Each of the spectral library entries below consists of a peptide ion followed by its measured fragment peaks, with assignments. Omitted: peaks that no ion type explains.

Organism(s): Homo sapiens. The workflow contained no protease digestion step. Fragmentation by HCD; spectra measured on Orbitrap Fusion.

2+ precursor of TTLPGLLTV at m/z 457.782
86.0962   100 = imm(L/I)
118.0861   62 = y1
127.0864   4 = int(PG-CO)
155.0814   49 = int(PG)
175.1076   17 = a2
185.0920   27 = b2-H2O
187.1440   10 = int(TL-CO)
197.1284   4 = int(TL-H2O)
201.1233   11 = y2-H2O
203.1026   22 = b2
215.1389   19 = int(TL)
219.1339   93 = y2
268.1656   58 = int(LPG)
298.1761   34 = b3-H2O
314.2074   9 = y3-H2O
316.1868   6 = b3
332.2179   26 = y3
369.2132   5 = int(TLPG)
381.2496   20 = int(LPGL)
385.2448   4 = int(GLLT)
448.7760   20 = precursor-H2O++
452.2502   8 = b5-H2O
470.2608   6 = b5
482.2971   11 = int(PGLLT)
555.3495   7 = a6
565.3343   24 = b6-H2O
581.3655   21 = y6-H2O
583.3448   40 = b6
599.3762   32 = y6
668.4334   7 = a7
678.4178   24 = b7-H2O
694.4485   10 = y7-H2O
696.4279   35 = b7
712.4589   8 = y7
779.4643   19 = b8-H2O
797.4749   21 = b8
Reliability: 99%

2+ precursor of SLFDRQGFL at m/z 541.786
84.0443   4 = imm(Q-NH3)
86.0963   39 = imm(L/I)
101.0708   2 = imm(Q)
112.0868   3 = imm(R-NH3)
120.0807   52 = imm(F)
132.1018   15 = y1
173.1285   93 = a2
177.1022   4 = int(GF-CO)
201.1235   28 = b2
205.0973   2 = int(GF)
263.1028   2 = int(FD)
279.1706   5 = y2
348.1918   3 = b3
419.2040   6 = int(FDR)
441.7274   15 = y7++
464.2511   2 = y4
467.2325   2 = b8-H2O++
467.7286   2 = b8-NH3++
476.2380   15 = b8++
532.7809   3 = precursor-H2O++
533.2778   4 = precursor-H2O++ M+1
603.3246   2 = y5-NH3
619.3197   6 = b5
620.3512   11 = y5
719.3817   2 = a6
735.3779   27 = y6
747.3788   5 = b6
776.4045   3 = a7
804.3996   16 = b7
865.4226   4 = y7-NH3
882.4460   100 = y7
923.4725   6 = a8
951.4675   17 = b8
Reliability: 99%

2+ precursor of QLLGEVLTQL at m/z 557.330
84.0447   27 = imm(E-H2O)
86.0967   100 = imm(L/I)
101.0714   16 = a1
132.1026   30 = y1
143.1185   5 = int(LG-CO)
171.1138   6 = int(LG)
187.0724   10 = int(GE)
197.1297   22 = int(LT-H2O)
212.1042   6 = int(TQ-H2O)
214.1564   14 = a2
215.1402   5 = int(LT)
224.1409   7 = b2-H2O
225.1249   5 = b2-NH3
230.1150   22 = int(TQ)
242.1516   36 = b2
243.1357   25 = y2-NH3
260.1622   23 = y2
286.1422   8 = int(GEV)
300.1577   14 = int(LGE)
338.2099   9 = b3-NH3
343.2001   4 = y3-H2O
344.1840   11 = y3-NH3
355.2361   8 = b3
361.2108   17 = y3
399.2270   8 = int(LGEV)
413.2427   5 = int(LLGE)
474.2965   9 = y4
523.2924   13 = b5-H2O
524.2767   9 = b5-NH3
541.3027   14 = b5
548.3288   11 = precursor-H2O++
573.3654   8 = y5
622.3607   15 = b6-H2O
623.3495   6 = b6-NH3
640.3716   31 = b6
735.4461   8 = b7-H2O
736.4339   7 = b7-NH3
753.4557   36 = b7
836.4941   9 = b8-H2O
837.4843   6 = b8-NH3
854.5062   17 = b8
982.5643   14 = b9
Reliability: 99%

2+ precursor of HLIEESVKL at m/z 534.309
84.0446   10 = imm(E-H2O)
84.0810   41 = imm(K-NH3)
86.0967   34 = imm(L/I)
102.0553   7 = imm(E)
110.0717   100 = imm(H)
132.1025   11 = y1
187.1087   7 = int(SV)
215.1404   3 = y4-NH3++
223.1567   42 = a2
243.1355   9 = int(IE)
243.1716   5 = y2-NH3
251.1519   52 = b2
260.1986   22 = y2
346.2261   16 = b3-H2O
364.2369   8 = b3
493.2808   9 = b4
622.3241   10 = b5
691.3459   16 = b6-H2O
704.3846   3 = y6
709.3571   14 = b6
780.4311   5 = a7
790.4158   19 = b7-H2O
808.4264   12 = b7
Reliability: 99%

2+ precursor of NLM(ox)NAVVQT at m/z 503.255
84.0442   35 = imm(Q-NH3)
86.0962   37 = imm(L/I)
101.0708   35 = imm(Q)
102.0548   9 = y1-H2O
120.0653   41 = y1
200.1394   27 = a2
228.1343   49 = b2
230.1136   51 = y2-H2O
231.0976   31 = y2-NH3
248.1242   34 = y2
262.0857   21 = int(M(ox)N)
285.1559   6 = int(NAV)
311.1714   6 = b3-CH4SO
329.1820   15 = y3-H2O
330.1643   14 = y3-NH3
333.1228   18 = int(M(ox)NA)
347.1926   25 = y3
375.1698   21 = b3
432.1913   9 = int(M(ox)NAV)
489.2125   11 = b4
494.2503   86 = precursor-H2O++
496.2512   8 = b5-CH4SO
543.2233   15 = b5-NH3
560.2498   53 = b5
595.3208   7 = b6-CH4SO
631.3245   8 = a6
642.2916   28 = b6-NH3
659.3181   100 = b6
741.3599   20 = b7-NH3
758.3861   37 = b7
760.3650   9 = y7-H2O
869.4188   4 = b8-NH3
886.4449   12 = b8
Reliability: 99%